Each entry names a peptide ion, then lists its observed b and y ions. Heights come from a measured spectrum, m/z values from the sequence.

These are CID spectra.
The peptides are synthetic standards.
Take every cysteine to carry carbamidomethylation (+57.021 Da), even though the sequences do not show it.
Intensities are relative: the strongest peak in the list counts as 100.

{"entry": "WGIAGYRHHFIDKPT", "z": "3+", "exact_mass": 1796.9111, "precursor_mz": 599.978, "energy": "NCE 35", "peak_mz": [217.118, 244.108, 345.213, 357.192, 428.229, 429.229, 460.240, 471.241, 485.251, 497.759, 539.770, 573.324, 575.809, 613.304, 648.314, 657.341, 669.846, 685.852, 720.393, 721.370, 727.360, 777.912, 791.407, 804.415, 806.423, 839.934, 857.452, 941.474, 1078.533, 1225.601], "abundance": [12, 19, 8, 10, 4, 19, 4, 4, 2, 2, 32, 6, 3, 24, 1, 8, 11, 45, 24, 100, 22, 31, 40, 2, 49, 3, 4, 12, 1, 2], "annotation": ["y2", "b2", "y3", "b3", "b4", "y7(2+)", "y4", "b8(2+)", "b5", "y8(2+)", "b9(2+)", "y5", "y9(2+)", "b10(2+)", "b6", "y10(2+)", "b11(2+)", "y11(2+)", "y6", "y12(2+)", "b12(2+)", "y13(2+)", "b13(2+)", "b7", "y14(2+)", "b14(2+)", "y7", "b8", "b9", "b10"]}

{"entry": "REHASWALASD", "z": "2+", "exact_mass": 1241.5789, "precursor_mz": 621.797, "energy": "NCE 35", "peak_mz": [221.077, 286.151, 292.114, 384.183, 405.198, 419.701, 423.210, 476.235, 494.247, 511.762, 555.278, 581.279, 662.314, 749.346, 767.358, 820.384, 838.395, 951.480, 957.442, 1022.517], "abundance": [4, 2, 5, 5, 5, 40, 3, 75, 8, 100, 46, 8, 3, 3, 14, 1, 25, 27, 2, 11], "annotation": ["y2", "b2", "y3", "b6(2+)", "y4", "b7(2+)", "b3", "y5", "b4", "b9(2+)", "b10(2+)", "b5", "y6", "y7", "b6", "y8", "b7", "b8", "y9", "b9"]}

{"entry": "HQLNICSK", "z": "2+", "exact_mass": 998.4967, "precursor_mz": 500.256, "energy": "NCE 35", "peak_mz": [147.113, 234.145, 266.125, 303.672, 379.209, 383.687, 394.175, 427.203, 431.726, 493.252, 507.260, 606.336, 621.302, 734.387, 766.366, 853.398, 862.445], "abundance": [1, 10, 29, 2, 6, 2, 17, 4, 13, 5, 5, 13, 19, 100, 13, 7, 49], "annotation": ["y1", "y2", "b2", "b5(2+)", "b3", "b6(2+)", "y3", "b7(2+)", "y7(2+)", "b4", "y4", "b5", "y5", "y6", "b6", "b7", "y7"]}